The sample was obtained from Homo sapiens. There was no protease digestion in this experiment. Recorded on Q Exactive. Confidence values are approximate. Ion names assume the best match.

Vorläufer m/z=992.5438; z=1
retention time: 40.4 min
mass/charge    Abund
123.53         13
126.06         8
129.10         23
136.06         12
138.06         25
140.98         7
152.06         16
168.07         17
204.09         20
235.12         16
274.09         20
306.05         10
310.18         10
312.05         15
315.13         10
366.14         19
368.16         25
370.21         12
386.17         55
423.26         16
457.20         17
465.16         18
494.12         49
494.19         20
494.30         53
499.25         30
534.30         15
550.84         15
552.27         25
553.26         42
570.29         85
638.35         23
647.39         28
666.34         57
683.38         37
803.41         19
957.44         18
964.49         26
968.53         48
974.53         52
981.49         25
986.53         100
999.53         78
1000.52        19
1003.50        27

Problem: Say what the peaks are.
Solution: y2+ +KY = 310.18 | y3+ +L = 423.26 | y4+ +A = 494.30 | b3+ +EAN = 315.13 | b4+ +A = 386.17 | b5+ +I = 499.25 | b6+ +A = 570.29 | b7+ +L = 683.38 | b4-H2O+ = 368.16 | b6-H2O+ = 552.27 | b6-NH3+ = 553.26 | b7-NH3+ = 666.34 | p-H2O+ = 974.53 | internal ANAI = 370.21

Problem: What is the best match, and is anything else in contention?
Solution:
#1 EANAIALKY (confidence 0.99)

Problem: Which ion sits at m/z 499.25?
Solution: m/z 499.25 represents b5+, namely the first 5 residues (EANAI), charge 1+.

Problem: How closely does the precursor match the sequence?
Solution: Error +2.7 ppm vs. calculated m/z 992.5411.